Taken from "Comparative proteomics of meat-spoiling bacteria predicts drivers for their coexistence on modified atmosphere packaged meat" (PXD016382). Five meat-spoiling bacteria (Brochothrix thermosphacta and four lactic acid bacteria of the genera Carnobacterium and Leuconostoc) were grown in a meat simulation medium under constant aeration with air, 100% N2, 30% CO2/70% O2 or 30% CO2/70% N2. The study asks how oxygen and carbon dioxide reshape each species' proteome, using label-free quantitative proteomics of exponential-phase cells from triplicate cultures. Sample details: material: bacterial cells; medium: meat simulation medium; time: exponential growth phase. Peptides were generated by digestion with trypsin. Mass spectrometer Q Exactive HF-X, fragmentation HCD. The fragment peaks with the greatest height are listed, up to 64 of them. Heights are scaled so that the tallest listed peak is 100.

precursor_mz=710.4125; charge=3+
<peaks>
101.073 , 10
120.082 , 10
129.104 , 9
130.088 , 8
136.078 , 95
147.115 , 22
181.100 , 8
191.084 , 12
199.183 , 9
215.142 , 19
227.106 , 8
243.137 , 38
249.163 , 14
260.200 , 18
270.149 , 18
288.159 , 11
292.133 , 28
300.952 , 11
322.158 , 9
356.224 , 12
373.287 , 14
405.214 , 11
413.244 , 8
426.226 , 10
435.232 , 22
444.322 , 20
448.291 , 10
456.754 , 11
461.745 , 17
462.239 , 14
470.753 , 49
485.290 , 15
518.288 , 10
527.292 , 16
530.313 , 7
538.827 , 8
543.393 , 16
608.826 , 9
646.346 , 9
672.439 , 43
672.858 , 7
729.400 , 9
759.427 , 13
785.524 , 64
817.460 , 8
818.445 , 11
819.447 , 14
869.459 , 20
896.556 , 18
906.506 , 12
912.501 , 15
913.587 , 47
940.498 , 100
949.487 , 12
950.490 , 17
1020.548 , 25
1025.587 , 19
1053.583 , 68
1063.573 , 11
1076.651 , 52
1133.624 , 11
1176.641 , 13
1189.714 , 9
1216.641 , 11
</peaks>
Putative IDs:
- NTRLPETGALYQLEVALLK (firm)
PTMs: none
Chemical formula: C96H161N25O29
Mass error: +12.4 ppm
Matched intensity: 76%
Bond coverage: 12 of 18
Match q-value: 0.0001
Marked peaks: 101.073: immonium Q; 129.104: y_1-H2O; 130.088: y_1-NH3; 136.078: immonium Y; 147.115: y_1; 215.142: internal LE-CO; 227.106: internal PE; 243.137: internal LE; 260.200: y_2; 292.133: internal YQ; 373.287: y_3; 413.244: internal LEVA; 426.226: b_8-H2O^2; 435.232: b_8^2; 444.322: y_4; 448.291: y_8-H2O^2; 461.745: b_9-H2O^2; 462.239: b_9-NH3^2; 470.753: b_9^2; 485.290: b_4; 518.288: b_10-H2O^2; 527.292: b_10^2; 530.313: y_9-NH3^2; 538.827: y_9^2; 543.393: y_5; 608.826: b_11^2; 672.439: y_6; 672.858: b_12^2; 729.400: b_13^2; 785.524: y_7; 869.459: b_8; 896.556: y_8-NH3; 912.501: a_9; 913.587: y_8; 940.498: b_9; 1025.587: a_10; 1053.583: b_10; 1076.651: y_9; 1216.641: b_11
Probably co-isolated: SSLLNFLLQEEK [z=2] - 288.159: b_3; 646.346: y_5; 906.506: y_7; 1020.548: y_8